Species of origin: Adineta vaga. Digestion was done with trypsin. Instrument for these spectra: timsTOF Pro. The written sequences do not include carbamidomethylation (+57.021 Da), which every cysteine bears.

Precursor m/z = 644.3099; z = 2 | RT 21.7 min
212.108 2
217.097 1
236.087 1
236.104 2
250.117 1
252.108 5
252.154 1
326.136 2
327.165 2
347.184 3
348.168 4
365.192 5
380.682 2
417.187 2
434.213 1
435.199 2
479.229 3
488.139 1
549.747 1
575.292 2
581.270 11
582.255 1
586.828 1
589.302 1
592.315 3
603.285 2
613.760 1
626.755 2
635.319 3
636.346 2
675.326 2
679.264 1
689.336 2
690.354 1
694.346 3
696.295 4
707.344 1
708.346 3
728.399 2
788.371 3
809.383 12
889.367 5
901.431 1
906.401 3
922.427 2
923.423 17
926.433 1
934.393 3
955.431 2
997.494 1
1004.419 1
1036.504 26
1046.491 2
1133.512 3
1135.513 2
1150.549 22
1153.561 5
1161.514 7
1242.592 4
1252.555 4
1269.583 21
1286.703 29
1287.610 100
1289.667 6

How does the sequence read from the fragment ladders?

The precursor ion at m/z 644.3099 carries charge 2+, so its neutral mass is 1286.605 Da.

y ions in order from the C-terminus, measured from water plus a proton (19.018):
y 581.270: +562.252 = a gap, not read here
y 696.295: +115.025 = D
y 809.383: +113.088 = L/I
y 923.423: +114.040 = N
y 1036.504: +113.081 = L/I
y 1150.549: +114.045 = N
Subtracting the last y ion from MH+: 137.06 = H

The b ladder begins at 1.007 (a proton) and is read from the N-terminus:
b2 252.108: +251.101 = a gap that fits H + N (order open)
b3 365.192: +113.084 = L/I
b4 479.229: +114.037 = N
b5 592.315: +113.086 = L/I
b6 707.344: +115.029 = D
Delta mass, final b ion to full peptide (MH+ minus water): 562.26 = a gap, not read here

Result: HNLNLD<gap 562.252>, incomplete where a mass is shown. L stands for leucine or isoleucine, which have the same mass.

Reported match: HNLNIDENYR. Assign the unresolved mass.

Gap 562.252 -> ENYR (562.250)
Whole peptide: calculated 1286.600 Da, measured 1286.605.

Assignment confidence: high, 99%
Annotated peaks: b(2) at 252.108, b(3)-H2O at 347.184, b(3)-NH3 at 348.168, b(3) at 365.192, y(3)-H2O at 434.213, y(3)-NH3 at 435.199, b(4) at 479.229, b(5)-NH3 at 575.292, y(4) at 581.270, b(5) at 592.315, y(5)-NH3 at 679.264, b(6)-H2O at 689.336, y(5) at 696.295, b(6) at 707.344, y(6) at 809.383, y(7)-NH3 at 906.401, y(7) at 923.423, y(8) at 1036.504, y(9)-NH3 at 1133.512, y(9) at 1150.549, p at 1287.610